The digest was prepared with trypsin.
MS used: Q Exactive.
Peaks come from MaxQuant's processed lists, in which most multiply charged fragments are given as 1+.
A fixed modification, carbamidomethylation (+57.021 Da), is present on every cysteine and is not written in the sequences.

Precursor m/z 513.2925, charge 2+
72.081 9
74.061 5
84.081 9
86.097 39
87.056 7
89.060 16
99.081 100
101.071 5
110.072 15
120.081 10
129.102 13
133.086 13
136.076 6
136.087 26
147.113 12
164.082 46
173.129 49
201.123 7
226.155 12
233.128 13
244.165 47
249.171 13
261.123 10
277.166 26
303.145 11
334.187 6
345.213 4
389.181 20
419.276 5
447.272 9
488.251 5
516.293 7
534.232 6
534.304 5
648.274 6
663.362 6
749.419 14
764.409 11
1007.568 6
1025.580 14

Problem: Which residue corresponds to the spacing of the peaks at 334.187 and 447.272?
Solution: A difference of 113.085 is observed; it matches leucine or isoleucine (L/I), residue mass 113.084.

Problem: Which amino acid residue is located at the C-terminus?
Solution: That is lysine (K).

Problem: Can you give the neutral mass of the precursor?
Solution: Subtract 1.00728 from the m/z and multiply the result by 2: 1024.570 Da.

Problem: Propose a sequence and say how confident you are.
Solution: [Delta:H(2)C(2)]-HIGISFTPK (0.85)

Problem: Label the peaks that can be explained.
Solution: 173.129 IS-CO internal, 244.165 y2, 164.082 b1, 86.097 immonium L/I, 136.087 a1, 277.166 b2, 110.072 immonium H, 1025.580 p, 749.419 y7, 129.102 y1-H2O, 249.171 a2, 226.155 y2-H2O, 147.113 y1, 764.409 b7-H2O, 120.081 immonium F, 84.081 immonium K-NH3, 447.272 b4, 201.123 IS internal, 516.293 b5-H2O, 663.362 b6-H2O, 334.187 b3, 74.061 immonium T, 534.304 b5, 419.276 a4, 345.213 y3

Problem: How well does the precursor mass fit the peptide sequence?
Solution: The error is -0.1 ppm relative to the theoretical m/z of 513.2926.